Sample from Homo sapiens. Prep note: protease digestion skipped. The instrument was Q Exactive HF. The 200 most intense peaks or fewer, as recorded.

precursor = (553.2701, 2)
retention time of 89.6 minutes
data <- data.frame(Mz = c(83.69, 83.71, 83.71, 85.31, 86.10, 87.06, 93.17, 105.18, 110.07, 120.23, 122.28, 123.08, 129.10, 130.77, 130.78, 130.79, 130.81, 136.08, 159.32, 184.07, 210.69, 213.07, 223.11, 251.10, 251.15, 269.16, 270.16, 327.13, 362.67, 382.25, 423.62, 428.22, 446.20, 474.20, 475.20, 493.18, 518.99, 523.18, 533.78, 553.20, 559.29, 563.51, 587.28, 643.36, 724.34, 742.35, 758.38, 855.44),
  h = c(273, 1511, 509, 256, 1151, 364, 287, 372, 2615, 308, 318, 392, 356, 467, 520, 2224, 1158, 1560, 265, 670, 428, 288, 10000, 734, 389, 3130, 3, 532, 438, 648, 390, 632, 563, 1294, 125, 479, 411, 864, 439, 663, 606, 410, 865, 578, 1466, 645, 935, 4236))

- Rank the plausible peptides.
  SYPDNFLHI
Reliability: 99%

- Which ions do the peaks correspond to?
  86.10 Imm-L/I, 87.06 Imm-N, 110.07 Imm-H, 136.08 Imm-Y, 223.11 a2, 251.10 b2, 251.15 y2-H2O, 269.16 y2, 270.16 y2 M+1, 327.13 int PDN, 382.25 y3, 428.22 y7++, 474.20 int PDNF, 475.20 int PDNF M+1, 587.28 int PDNFL, 643.36 y5, 724.34 int PDNFLH, 758.38 y6, 855.44 y7

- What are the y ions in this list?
  y2, y3, y5, y6 and y7.